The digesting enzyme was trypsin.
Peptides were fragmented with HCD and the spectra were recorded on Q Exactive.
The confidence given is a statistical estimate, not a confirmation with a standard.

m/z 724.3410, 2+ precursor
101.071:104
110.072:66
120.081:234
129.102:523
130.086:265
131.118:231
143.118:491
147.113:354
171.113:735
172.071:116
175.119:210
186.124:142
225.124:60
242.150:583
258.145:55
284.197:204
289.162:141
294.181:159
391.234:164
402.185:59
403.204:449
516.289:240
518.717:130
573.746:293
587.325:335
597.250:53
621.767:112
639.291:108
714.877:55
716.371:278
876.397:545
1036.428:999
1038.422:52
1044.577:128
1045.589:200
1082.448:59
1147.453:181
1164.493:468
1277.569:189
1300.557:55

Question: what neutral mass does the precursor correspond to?
It comes to 1446.667 Da, via (m/z − 1.00728) × 2.

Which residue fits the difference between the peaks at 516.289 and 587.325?
The gap is 71.036, which matches alanine (A), residue mass 71.037.

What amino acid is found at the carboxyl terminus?
R, that is, arginine.

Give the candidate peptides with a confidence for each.
1. AVLQC(+57.02)C(+57.02)EALNNR 99%

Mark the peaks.
101.071 imm(Q), 143.118 a2, 171.113 b2, 175.119 y1, 242.150 internal LQ, 284.197 b3, 289.162 y2, 403.204 y3, 516.289 y4, 518.717 y8(2+), 573.746 y9-18(2+), 587.325 y5, 639.291 y10(2+), 716.371 y6, 876.397 y7, 1036.428 y8, 1147.453 y9-17, 1164.493 y9, 1277.569 y10

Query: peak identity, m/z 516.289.
The identity of the m/z 516.289 peak is y4: the last 4 residues (LNNR), charge 1+.

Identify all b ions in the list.
b2 and b3.

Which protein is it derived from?
FAD-binding PCMH-type domain-containing protein (NEMVEDRAFT_v1g50036, A7RU77), residues 994 to 1005 (shared; other genes: 1).